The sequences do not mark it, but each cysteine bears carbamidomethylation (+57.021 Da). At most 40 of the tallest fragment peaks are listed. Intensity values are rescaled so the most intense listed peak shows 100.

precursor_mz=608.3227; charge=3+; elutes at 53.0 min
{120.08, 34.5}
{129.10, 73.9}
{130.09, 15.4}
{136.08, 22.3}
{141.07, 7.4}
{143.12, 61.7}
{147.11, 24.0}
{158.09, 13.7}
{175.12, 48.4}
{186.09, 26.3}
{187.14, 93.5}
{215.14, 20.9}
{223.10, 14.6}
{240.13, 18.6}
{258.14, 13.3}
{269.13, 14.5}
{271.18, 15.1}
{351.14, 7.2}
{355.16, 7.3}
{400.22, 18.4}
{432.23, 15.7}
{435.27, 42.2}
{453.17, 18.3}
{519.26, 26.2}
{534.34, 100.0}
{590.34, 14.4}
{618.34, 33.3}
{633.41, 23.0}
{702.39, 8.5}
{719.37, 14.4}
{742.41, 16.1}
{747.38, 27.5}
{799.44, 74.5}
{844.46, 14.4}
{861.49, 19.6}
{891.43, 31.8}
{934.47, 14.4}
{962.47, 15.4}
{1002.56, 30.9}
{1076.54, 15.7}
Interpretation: RFQSVESGANNVVFIR, 99%
Chemical formula: C80H127N25O24; Cleavages seen: 10 of 15; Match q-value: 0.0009; From protein: THUMP domain-containing protein 1 (Thumpd1, Q99J36); Residues: 116-131; Organism: Mus musculus; Observed mass: 1821.946 Da; Order not shown by the fragments: R1-Q3, S7-G8, F14-I15
Labelled peaks:
{120.08, 34.5} Imm-F
{129.10, 73.9} unknown
{130.09, 15.4} unknown
{136.08, 22.3} unknown
{141.07, 7.4} unknown
{143.12, 61.7} unknown
{147.11, 24.0} unknown
{158.09, 13.7} y1-NH3
{175.12, 48.4} y1
{186.09, 26.3} internal AN
{187.14, 93.5} unknown
{215.14, 20.9} unknown
{223.10, 14.6} unknown
{240.13, 18.6} unknown
{258.14, 13.3} unknown
{269.13, 14.5} unknown
{271.18, 15.1} y2-NH3
{351.14, 7.2} unknown
{355.16, 7.3} unknown
{400.22, 18.4} unknown
{432.23, 15.7} b3
{435.27, 42.2} y3
{453.17, 18.3} unknown
{519.26, 26.2} b4
{534.34, 100.0} y4
{590.34, 14.4} a5
{618.34, 33.3} b5
{633.41, 23.0} y5
{702.39, 8.5} unknown
{719.37, 14.4} unknown
{742.41, 16.1} unknown
{747.38, 27.5} b6
{799.44, 74.5} unknown
{844.46, 14.4} y7-NH3
{861.49, 19.6} y7
{891.43, 31.8} b8
{934.47, 14.4} a9
{962.47, 15.4} b9
{1002.56, 30.9} unknown
{1076.54, 15.7} unknown

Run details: Source species: Mus musculus. Sample details: material: male germ cells; fraction: fraction 5. Enzyme: trypsin. How were the spectra acquired? On Q Exactive HF, using HCD.